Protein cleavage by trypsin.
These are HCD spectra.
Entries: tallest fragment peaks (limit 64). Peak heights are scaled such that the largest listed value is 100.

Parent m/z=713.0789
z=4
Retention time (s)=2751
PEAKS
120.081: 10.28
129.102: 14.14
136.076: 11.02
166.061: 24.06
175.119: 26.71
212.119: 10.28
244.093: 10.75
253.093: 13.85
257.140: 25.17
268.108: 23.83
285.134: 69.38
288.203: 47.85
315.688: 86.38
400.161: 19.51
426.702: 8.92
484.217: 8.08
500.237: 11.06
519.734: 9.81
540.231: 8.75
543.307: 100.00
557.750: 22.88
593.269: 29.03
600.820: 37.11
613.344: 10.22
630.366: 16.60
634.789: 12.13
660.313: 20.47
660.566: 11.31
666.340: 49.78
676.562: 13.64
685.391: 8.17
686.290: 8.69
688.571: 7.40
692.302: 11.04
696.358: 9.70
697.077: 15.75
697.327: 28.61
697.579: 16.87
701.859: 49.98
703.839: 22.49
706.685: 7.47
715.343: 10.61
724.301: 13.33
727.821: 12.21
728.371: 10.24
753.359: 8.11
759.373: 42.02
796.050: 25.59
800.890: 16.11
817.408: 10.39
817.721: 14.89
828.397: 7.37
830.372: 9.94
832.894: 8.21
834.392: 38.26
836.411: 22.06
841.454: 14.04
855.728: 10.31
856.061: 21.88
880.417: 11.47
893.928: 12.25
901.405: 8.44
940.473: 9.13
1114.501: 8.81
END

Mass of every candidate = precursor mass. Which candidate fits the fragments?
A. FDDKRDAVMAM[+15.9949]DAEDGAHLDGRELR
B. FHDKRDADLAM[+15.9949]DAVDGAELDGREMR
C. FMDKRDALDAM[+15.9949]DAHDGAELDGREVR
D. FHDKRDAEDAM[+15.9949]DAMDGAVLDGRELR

Answer: D (FHDKRDAEDAM[+15.9949]DAMDGAVLDGRELR). The b and y ions that match come to 5 for A, 5 for B, 2 for C and 19 for D.

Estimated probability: 99%
Assigned peaks: 543.307 is y10++ | 315.688 is y5++ | 285.134 is b2 | 701.859 is y13++ | 666.340 is y12++ | 288.203 is y2 | 759.373 is y14++ | 600.820 is y11++ | 593.269 is b10++ | 697.327 is prec-CH4SO++++ iso1 | 175.119 is y1 | 257.140 is a2 | 557.750 is b9++ | 856.061 is y23+++ iso1 | 400.161 is b3 | 697.579 is prec-CH4SO++++ iso2 | 630.366 is y5 | 800.890 is y15-CH4SO++ | 697.077 is prec-CH4SO++++ | 841.454 is y7-NH3 | 253.093 is HD internal | 724.301 is b12++ | 500.237 is b8++ | 244.093 is DGA internal | 855.728 is y23+++ | 120.081 is imm. F | 728.371 is y6-NH3 | 613.344 is y5-NH3 | 1114.501 is b9 | 901.405 is y24+++ | 832.894 is y15++